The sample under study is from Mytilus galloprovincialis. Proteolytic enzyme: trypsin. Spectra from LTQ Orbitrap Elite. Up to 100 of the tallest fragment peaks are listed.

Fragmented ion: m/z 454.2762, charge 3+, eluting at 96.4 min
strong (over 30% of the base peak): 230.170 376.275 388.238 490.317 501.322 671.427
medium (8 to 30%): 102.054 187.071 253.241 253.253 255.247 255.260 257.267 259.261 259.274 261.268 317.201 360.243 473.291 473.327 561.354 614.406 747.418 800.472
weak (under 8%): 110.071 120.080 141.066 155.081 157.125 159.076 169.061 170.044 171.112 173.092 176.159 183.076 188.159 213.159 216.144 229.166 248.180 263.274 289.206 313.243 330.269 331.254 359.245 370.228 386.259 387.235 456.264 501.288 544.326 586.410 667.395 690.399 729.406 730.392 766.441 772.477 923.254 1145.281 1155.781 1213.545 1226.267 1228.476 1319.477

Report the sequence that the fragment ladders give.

The 3+ precursor ion, m/z 454.2762, has neutral mass 1359.807 Da.

y series, C-terminal residue first, counted from water plus a proton (19.018):
y1 376.275: +357.257 = K(+229.16)
y2 490.317: +114.042 = N
y3 561.354: +71.037 = A
y4 690.399: +129.045 = E
y5 747.418: +57.019 = G
MH+ minus the last y ion: 613.40 = a stretch of undetermined residues

b series, reading in from the N-terminus, initial value a proton (1.007):
b1 317.201: +316.194 = S with the terminal +229.16
b2 388.238: +71.037 = A
b3 501.322: +113.084 = L/I
b4 614.406: +113.084 = L/I
b5 671.427: +57.021 = G
b6 800.472: +129.045 = E
MH+ - H2O - last b ion: 542.33 = a stretch of undetermined residues

The matching peptide is [TMT6plex]-SALLGEANK[TMT6plex]; 1359.813 Da is its calculated mass. Telling L from I takes more than these masses.

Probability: 99%
Labelled peaks:
* 501.322 = b(3)
* 388.238 = b(2)
* 230.170 = tag ion
* 490.317 = y(2)
* 671.427 = b(5)
* 376.275 = y(1)
* 473.327 = a(3)
* 561.354 = y(3)
* 614.406 = b(4)
* 317.201 = b(1)
* 360.243 = a(2)
* 102.054 = Imm-E
* 187.071 = int GE
* 800.472 = b(6)
* 473.291 = y(2)-NH3
* 747.418 = y(5)
* 159.076 = int GE-CO
* 772.477 = a(6)
* 586.410 = a(4)
* 690.399 = y(4)
* 289.206 = a(1)
* 729.406 = y(5)-H2O
* 544.326 = y(3)-NH3
* 171.112 = int LG
* 370.228 = b(2)-H2O
* 730.392 = y(5)-NH3
* 169.061 = int GE-H2O
* 359.245 = y(1)-NH3